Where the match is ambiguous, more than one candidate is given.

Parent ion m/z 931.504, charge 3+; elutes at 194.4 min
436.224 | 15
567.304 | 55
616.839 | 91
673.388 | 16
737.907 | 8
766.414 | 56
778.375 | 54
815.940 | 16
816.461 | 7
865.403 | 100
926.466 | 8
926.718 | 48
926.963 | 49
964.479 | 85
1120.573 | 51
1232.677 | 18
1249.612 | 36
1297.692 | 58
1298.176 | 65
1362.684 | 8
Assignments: 436.224: y4 | 778.375: y8 | 865.403: y9 | 964.479: y10 | 1120.573: y12 | 1249.612: y13 | 1362.684: y14 | 1297.692: y26++
Peptide candidates:
* VVPIGQLRPGQDAVIEGVVSGADVTMGK, highly likely
PTMs: none
Calculated monoisotopic mass: 2791.4902 Da
Intensity explained: 48%
Cleavages seen: 8 of 27
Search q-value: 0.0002
Taxon: Pseudomonas putida
Precursor neutral mass: 2791.490 Da

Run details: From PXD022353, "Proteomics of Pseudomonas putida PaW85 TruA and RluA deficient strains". This sample is of Pseudomonas putida KT2440 origin. Conditions of this sample: strain: PaW85 (KT2440 isogenic); material: whole cells; genotype: wild type; medium: M9 glucose + casamino acids; time: mid-log phase. Protein digestion was performed with trypsin. These spectra were measured on LTQ Orbitrap XL.